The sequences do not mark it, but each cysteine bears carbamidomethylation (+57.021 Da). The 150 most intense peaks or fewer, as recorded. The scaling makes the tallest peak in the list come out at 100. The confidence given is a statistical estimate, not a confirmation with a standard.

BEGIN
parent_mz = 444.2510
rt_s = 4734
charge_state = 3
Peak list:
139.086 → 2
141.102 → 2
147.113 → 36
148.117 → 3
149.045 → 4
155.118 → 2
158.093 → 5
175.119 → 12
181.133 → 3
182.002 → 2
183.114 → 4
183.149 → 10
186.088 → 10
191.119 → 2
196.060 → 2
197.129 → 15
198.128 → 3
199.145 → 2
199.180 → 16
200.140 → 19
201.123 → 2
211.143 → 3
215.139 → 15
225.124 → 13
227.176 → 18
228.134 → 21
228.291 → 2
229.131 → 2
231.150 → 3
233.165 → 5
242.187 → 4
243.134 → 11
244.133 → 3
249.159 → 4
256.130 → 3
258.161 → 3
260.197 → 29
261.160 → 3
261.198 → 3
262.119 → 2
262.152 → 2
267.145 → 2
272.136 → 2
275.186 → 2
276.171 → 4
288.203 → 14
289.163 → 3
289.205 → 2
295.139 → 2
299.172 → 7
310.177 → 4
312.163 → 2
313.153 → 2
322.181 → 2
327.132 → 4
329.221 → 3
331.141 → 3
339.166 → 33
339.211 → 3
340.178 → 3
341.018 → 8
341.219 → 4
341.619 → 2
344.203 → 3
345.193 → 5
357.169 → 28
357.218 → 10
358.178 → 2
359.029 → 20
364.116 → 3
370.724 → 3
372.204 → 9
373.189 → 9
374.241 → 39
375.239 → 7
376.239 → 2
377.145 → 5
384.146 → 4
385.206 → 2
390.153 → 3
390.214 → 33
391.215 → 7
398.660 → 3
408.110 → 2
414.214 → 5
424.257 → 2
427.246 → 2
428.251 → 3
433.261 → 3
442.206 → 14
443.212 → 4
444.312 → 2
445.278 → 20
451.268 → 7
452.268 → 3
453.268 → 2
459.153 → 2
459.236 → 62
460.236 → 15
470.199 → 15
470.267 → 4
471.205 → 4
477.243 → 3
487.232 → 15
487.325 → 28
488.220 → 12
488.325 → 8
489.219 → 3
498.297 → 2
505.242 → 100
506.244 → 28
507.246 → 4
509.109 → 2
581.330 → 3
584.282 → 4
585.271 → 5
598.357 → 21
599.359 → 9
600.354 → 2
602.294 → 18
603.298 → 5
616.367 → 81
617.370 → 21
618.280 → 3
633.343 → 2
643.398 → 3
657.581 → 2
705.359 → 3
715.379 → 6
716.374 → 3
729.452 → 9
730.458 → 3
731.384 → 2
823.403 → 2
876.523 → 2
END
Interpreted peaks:
ion	m/z
y1 +K	147.113
y2 +L	260.197
y3 +N	374.241
y4 +I	487.325
y5 +E	616.367
y6 +I	729.452
b2 +KF	276.171
b3 +N	390.214
b4 +D	505.242
b5 +P	602.294
b6 +I	715.379
y2-H2O	242.187
y5-H2O	598.357
b2-H2O	258.161
b3-H2O	372.204
b3-NH3	373.189
b4-H2O	487.232
b4-NH3	488.220
b5-H2O	584.282
b5-NH3	585.271
PI-CO internal	183.149
IN-CO internal	200.140
PI internal	211.143
IE-CO internal	215.139
IE-H2O internal	225.124
IN internal	228.134
IE internal	243.134
FN internal	262.119
NDP internal	327.132
INL internal	341.219
FND internal	377.145
y1 13C	148.117
y2 13C	261.198
b3 13C	391.215
y4 13C	488.325
b4 13C	506.244
b4 13C2	507.246
y5-H2O 13C	599.359
b5 13C	603.298
y5 13C	617.370
y6 13C	730.458
Best match: KFNDPIEINLK
Estimated probability: 99%
Modifications: none
Molecular formula: C61H99N15O18
Monoisotopic mass: 1329.7293 Da
Precursor mass error: +1.4 ppm
Bond coverage: 9 of 10
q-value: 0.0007
Organism: Bombyx mori
Order not shown by the fragments: K1-F2

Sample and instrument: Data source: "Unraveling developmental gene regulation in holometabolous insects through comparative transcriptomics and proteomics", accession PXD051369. The sample was sourced from Bombyx mori. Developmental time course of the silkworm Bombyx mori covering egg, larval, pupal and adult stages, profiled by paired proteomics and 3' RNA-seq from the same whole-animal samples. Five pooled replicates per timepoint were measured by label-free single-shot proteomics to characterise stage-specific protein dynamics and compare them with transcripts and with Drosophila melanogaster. Conditions of this sample: material: whole animal; time: egg, freshly laid (white); stage: egg. Enzyme used for proteolysis: trypsin. Instrument used: Orbitrap Exploris 480. Fragmentation used: HCD.